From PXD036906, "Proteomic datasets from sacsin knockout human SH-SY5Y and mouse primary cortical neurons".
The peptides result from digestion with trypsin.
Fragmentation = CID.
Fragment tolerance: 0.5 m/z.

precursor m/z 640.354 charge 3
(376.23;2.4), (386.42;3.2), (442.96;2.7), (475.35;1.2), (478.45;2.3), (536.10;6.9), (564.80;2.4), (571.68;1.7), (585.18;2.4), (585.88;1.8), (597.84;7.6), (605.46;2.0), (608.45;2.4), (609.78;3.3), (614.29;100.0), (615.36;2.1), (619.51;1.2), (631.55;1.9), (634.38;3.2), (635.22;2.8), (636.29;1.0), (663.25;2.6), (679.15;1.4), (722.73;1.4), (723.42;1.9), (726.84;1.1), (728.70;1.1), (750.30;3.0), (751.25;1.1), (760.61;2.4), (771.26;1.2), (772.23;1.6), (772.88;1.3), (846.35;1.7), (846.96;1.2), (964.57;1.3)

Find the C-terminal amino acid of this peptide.
Residue: lysine (K).

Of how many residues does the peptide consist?
13 amino acid residues.

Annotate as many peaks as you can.
376.23 -> y1 +K[+229.1629], 750.30 -> y4 +DC[+57.0215]V, 386.42 -> b5++, 442.96 -> b6++ +L, 585.18 -> b9++ +ADV, 751.25 -> y4 iso1

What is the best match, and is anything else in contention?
{"[+229.1629]-IYAGHLADVDC[+57.0215]VK[+229.1629]": 0.99}